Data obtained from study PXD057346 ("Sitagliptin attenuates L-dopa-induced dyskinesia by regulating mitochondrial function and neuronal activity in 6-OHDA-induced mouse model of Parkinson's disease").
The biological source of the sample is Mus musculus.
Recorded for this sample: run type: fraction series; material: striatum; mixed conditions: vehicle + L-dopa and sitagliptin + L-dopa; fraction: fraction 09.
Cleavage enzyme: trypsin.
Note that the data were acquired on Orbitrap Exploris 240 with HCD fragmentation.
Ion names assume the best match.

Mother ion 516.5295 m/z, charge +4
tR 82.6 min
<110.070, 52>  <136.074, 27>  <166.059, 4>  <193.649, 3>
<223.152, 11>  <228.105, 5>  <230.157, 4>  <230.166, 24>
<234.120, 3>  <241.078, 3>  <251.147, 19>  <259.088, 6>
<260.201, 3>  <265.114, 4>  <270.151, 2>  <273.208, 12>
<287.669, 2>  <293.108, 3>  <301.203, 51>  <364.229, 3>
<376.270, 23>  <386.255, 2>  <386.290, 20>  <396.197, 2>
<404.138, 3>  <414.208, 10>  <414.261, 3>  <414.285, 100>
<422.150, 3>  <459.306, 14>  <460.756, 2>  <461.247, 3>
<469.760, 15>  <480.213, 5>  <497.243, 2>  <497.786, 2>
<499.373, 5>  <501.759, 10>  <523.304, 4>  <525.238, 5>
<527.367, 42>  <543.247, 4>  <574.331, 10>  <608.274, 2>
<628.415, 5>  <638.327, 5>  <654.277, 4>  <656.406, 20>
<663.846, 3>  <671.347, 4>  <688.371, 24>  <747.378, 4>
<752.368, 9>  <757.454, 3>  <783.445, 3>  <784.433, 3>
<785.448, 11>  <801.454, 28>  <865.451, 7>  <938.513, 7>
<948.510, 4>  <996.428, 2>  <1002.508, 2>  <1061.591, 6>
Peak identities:
376.270 → y1+ +K[TMT6plex]
523.304 → y2+ +M[Oxidation]
638.327 → y3+ +D
752.368 → y4+ +N
865.451 → y5+ +L
1002.508 → y6+ +H
501.759 → y6++
301.203 → b1+ +[TMT6plex]-A
414.285 → b2+ +I
527.367 → b3+ +I
656.406 → b4+ +E
785.448 → b5+ +E
948.510 → b6+ +Y
1061.591 → b7+ +L
459.306 → y2-CH4SO+
574.331 → y3-CH4SO+
801.454 → y5-CH4SO+
938.513 → y6-CH4SO+
469.760 → y6-CH4SO++
273.208 → a1+
386.290 → a2+
499.373 → a3+
628.415 → a4+
757.454 → a5+
688.371 → precursor+++
223.152 → internal LH-CO
241.078 → internal EE-H2O
251.147 → internal LH
259.088 → internal EE
265.114 → internal EY-CO
293.108 → internal EY
364.229 → internal LHL
404.138 → internal EEY-H2O
414.208 → internal YLH
422.150 → internal EEY
480.213 → internal HLND
543.247 → internal EYLH
110.070 → immonium H
136.074 → immonium Y
230.166 → cleaved tag
Peptide: [TMT6plex]-AIIEEYLHLNDM[Oxidation]K[TMT6plex]
Posterior probability: 0.99
Modified residues: a TMT 6/10/11-plex tag on the N-terminus, oxidation on M12 and a TMT 6/10/11-plex tag on K13
Molecular formula: C87[13C]8H153N19[15N]2O27S
Calculated mass: 2062.1175 Da
Precursor mass error: -13.8 ppm
Matched intensity: 90%
Cleavages seen: 12 of 12
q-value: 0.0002
Organism: Mus musculus
Order not fixed by the main ion series: none